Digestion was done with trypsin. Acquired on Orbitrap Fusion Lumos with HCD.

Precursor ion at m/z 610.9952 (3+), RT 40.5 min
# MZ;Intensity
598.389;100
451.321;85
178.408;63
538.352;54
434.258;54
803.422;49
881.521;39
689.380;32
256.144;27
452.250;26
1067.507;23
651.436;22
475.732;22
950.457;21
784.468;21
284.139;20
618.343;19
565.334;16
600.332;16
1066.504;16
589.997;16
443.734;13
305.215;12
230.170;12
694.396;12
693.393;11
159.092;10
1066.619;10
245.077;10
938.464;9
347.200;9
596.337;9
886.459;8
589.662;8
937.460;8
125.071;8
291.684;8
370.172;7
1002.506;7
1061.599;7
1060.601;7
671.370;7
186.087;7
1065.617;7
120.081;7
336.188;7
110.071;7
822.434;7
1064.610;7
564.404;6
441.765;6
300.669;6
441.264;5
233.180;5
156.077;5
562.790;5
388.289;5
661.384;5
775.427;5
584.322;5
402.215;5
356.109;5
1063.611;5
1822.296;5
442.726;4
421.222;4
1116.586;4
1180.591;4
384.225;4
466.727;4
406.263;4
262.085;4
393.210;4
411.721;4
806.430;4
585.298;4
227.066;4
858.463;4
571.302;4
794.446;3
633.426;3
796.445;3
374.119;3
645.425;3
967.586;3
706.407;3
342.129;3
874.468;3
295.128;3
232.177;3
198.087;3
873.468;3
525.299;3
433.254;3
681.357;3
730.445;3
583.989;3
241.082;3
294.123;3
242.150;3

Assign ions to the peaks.
451.321: y1, 598.389: y2, 784.468: y3, 881.521: y4, 441.264: y4(2+), 434.258: b1, 618.343: b3, 689.380: b4, 803.422: b5, 950.457: b6, 384.225: y3-NH3(2+), 600.332: b3-H2O, 671.370: b4-H2O, 886.459: b6-CH4SO, 406.263: a1, 661.384: a4, 775.427: a5, 589.662: precursor-CH4SO(3+), 186.087: AN internal, 256.144: PW-CO internal, 262.085: NM(ox) internal, 284.139: PW internal, 370.172: PSAN internal, 120.081: F immonium, 159.092: W immonium, 305.215: intact tag, 441.765: y4(2+) isotope, 589.997: precursor-CH4SO(3+) isotope

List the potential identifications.
(tmtpro)-EPSANM(ox)PWFK(tmtpro) (firm)

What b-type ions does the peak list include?
b1, b3, b4, b5 and b6.

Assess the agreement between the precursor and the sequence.
That is an error of +0.3 ppm, since the calculated m/z is 610.9950.

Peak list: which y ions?
y1, y2, y3 and y4.